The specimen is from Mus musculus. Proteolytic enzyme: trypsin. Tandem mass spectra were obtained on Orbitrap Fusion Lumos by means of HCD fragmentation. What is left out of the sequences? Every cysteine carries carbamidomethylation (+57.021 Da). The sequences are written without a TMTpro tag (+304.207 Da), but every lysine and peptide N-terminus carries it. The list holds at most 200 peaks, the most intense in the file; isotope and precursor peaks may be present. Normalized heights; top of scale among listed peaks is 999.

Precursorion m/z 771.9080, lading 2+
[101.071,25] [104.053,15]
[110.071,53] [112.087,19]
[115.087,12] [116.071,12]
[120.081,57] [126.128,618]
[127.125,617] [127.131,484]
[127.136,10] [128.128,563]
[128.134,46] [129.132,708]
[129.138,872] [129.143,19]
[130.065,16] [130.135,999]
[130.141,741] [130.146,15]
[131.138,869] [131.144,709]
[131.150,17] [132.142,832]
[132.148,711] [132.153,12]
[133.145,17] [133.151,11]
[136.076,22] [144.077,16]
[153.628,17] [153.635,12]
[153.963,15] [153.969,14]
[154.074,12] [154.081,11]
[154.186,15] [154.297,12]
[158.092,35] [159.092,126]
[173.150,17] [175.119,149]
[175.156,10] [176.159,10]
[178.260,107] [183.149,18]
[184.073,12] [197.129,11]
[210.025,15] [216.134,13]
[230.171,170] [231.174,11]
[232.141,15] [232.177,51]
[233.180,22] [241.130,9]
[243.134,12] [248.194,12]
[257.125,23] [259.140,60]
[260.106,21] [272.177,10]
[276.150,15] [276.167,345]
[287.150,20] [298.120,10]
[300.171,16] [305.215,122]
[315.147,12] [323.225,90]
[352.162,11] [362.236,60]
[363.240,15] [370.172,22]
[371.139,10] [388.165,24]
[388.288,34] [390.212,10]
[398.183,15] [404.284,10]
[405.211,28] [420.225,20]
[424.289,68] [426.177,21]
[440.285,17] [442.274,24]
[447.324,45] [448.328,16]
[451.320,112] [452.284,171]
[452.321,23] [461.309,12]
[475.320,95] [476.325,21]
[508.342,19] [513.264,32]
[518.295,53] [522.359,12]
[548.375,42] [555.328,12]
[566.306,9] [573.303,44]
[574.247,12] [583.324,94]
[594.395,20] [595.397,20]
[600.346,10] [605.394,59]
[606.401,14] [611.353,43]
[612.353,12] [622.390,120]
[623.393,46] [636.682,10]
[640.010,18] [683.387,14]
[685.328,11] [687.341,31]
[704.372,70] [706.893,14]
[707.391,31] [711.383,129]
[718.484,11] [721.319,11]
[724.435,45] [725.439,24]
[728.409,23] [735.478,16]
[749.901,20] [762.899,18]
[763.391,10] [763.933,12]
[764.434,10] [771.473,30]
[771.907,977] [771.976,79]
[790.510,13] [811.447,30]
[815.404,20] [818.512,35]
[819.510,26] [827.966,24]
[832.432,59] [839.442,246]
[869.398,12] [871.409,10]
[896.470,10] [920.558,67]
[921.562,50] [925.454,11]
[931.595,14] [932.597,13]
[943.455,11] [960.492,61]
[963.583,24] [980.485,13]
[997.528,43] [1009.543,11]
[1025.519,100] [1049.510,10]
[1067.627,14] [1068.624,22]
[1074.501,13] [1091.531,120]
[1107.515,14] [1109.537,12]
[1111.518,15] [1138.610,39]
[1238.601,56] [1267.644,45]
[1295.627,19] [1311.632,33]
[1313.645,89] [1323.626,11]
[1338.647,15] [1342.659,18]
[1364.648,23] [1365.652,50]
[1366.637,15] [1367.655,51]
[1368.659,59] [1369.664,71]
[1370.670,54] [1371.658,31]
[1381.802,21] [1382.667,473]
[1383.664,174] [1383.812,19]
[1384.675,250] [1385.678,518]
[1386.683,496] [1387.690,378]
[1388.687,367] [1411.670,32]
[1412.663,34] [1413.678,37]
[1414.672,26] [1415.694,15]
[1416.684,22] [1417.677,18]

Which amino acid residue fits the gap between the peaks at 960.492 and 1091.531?
A difference of 131.039 is observed; it matches methionine (M), residue mass 131.040.

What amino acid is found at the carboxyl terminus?
Arginine, i.e. R.

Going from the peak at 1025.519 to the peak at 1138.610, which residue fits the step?
Taking the difference yields 113.091, in agreement with leucine or isoleucine (L/I), residue mass 113.084.

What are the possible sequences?
FMQQWLETR
Confidence in the match: almost certain
Could also be: none found

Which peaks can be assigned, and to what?
y1 +R	175.119
y2 +T	276.167
y3 +E	405.211
y4 +L	518.295
y5 +W	704.372
y6 +Q	832.432
y7 +Q	960.492
y8 +M	1091.531
b1 +F	452.284
b2 +M	583.324
b3 +Q	711.383
b4 +Q	839.442
b5 +W	1025.519
b6 +L	1138.610
b7 +E	1267.644
y1-NH3	158.092
y2-NH3	259.140
y5-NH3	687.341
y6-NH3	815.404
y8-NH3	1074.501
a1	424.289
a2	555.328
a3	683.387
a4	811.447
a5	997.528
precursor-H2O++	762.899
precursor++	771.907
internal MQQ	388.165
internal MQQW	574.247
immonium Q	101.071
immonium M	104.053
immonium R-NH3	112.087
immonium F	120.081
immonium W	159.092
cleaved tag	305.215
tag reporter	126.128
tag reporter	127.125
tag reporter	127.131
tag reporter	127.136
tag reporter	128.128
tag reporter	128.134
tag reporter	129.132
tag reporter	129.138
tag reporter	129.143
tag reporter	130.135
tag reporter	130.141
tag reporter	130.146
tag reporter	131.138
tag reporter	131.144
tag reporter	131.150
tag reporter	132.142
tag reporter	132.148
tag reporter	132.153
tag reporter	133.145
tag reporter	133.151
Further peaks fit a co-eluting peptide: GIFPVLCK (2+), giving y1 451.320, b2 475.320, y2 611.353, b3 622.390, y3 724.435, b5 818.512, y5 920.558, b6 931.595, y6 1067.627